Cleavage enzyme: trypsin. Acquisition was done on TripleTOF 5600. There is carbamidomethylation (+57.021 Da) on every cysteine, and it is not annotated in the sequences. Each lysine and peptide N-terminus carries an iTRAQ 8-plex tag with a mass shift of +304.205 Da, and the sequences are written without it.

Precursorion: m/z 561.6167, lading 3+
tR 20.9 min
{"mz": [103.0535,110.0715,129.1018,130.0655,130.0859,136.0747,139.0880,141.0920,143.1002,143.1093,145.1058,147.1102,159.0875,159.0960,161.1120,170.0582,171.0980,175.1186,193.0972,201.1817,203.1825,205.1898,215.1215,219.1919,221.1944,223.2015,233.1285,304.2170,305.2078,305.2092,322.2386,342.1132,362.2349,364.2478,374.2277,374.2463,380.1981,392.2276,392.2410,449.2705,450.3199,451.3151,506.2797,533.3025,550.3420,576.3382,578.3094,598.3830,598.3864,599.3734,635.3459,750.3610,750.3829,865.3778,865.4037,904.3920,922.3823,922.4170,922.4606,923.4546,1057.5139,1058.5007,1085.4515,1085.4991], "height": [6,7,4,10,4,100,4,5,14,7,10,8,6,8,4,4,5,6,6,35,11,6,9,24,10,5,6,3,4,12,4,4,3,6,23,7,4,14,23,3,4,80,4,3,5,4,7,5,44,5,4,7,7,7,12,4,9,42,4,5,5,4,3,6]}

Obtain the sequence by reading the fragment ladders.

Charge 3+ and m/z 561.6167 put the neutral mass of the precursor at 1681.828 Da.

Stepping through the b ions from the N-terminus, beginning from a proton (1.007):
b1 392.2410: +391.2337 = S with the terminal +304.21
b2 578.3094: +186.0684 = W
b3 635.3459: +57.0365 = G
b4 750.3829: +115.0370 = D
b5 865.4037: +115.0208 = D
b6 922.4170: +57.0133 = G
b7 1085.4991: +163.0821 = Y
Spacing between the final b ion and MH+ minus water: 579.33 = a mass that would fit K(+304.21) + M(+15.99)

Combined: SWGDDGY<579.33>. These steps give only the mass of each gap.

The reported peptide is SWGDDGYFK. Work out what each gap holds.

579.33 Da is FK[+304.2054], whose residues add up to 579.369.
Its calculated mass is 1681.856 Da, and the precursor gives 1681.828.

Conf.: secure
Matched peaks: Y immonium = 136.0747; y1+ = 451.3151; y2+ = 598.3864; b6+ = 922.4170; b1+ = 392.2410; intact tag = 305.2092; b5+ = 865.4037; b2+ = 578.3094; b4+ = 750.3829; a1+ = 364.2478; b7+ = 1085.4991; a2+ = 550.3420; b3+ = 635.3459; b6-H2O+ = 904.3920